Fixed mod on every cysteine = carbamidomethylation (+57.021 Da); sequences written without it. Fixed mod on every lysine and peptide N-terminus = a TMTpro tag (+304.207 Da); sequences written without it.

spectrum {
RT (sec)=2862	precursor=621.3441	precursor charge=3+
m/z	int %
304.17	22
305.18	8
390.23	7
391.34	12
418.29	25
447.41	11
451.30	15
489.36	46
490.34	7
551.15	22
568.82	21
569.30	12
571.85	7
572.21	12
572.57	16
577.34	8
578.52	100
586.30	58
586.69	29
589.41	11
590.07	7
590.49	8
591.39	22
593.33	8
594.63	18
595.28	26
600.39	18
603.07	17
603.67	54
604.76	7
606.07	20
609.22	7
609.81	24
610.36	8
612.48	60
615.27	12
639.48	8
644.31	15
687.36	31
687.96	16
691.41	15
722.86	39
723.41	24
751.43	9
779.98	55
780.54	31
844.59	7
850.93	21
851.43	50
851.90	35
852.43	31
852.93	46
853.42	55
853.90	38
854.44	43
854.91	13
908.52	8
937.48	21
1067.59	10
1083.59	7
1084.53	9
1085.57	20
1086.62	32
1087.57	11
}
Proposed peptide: IAPPPQPGRPGADRE
Match confidence: high
PTMs: only the fixed ones; Calculated mass: 1861.0131 Da; Cleavages seen: 7 of 14; Precursor neutral mass: 1861.010 Da; Order taken from the database: P7-R9, P10-D13, R14-E15
Matched peaks: 304.17 -> y2, 644.31 -> y6, 687.36 -> y13^2, 722.86 -> y14^2, 418.29 -> b1, 489.36 -> b2, 586.30 -> b3, 780.54 -> b5, 908.52 -> b6, 609.81 -> b9^2, 779.98 -> b13^2, 937.48 -> y9-NH3, 390.23 -> a1

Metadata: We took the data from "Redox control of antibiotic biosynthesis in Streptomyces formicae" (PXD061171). The material is from Streptomyces formicae. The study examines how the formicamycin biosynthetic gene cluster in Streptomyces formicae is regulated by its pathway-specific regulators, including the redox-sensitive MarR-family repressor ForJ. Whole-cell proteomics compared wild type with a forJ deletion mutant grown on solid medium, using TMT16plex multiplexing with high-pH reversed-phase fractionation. Biomass from SFM agar (5 days, cellophane) lysed in SDS, chloroform/methanol precipitation, trypsin digestion in SDC, TMT16plex labelling, pooled, high-pH reversed-phase fractionation, LC-MS/MS on Orbitrap Eclipse. Recorded for this sample: material: whole-cell biomass; medium: SFM agar; time: 5 days growth. Digestion: trypsin. The mass spectrometer used was Orbitrap Eclipse, with CID as the fragmentation method. Expect fragment mass errors of up to 0.5 m/z.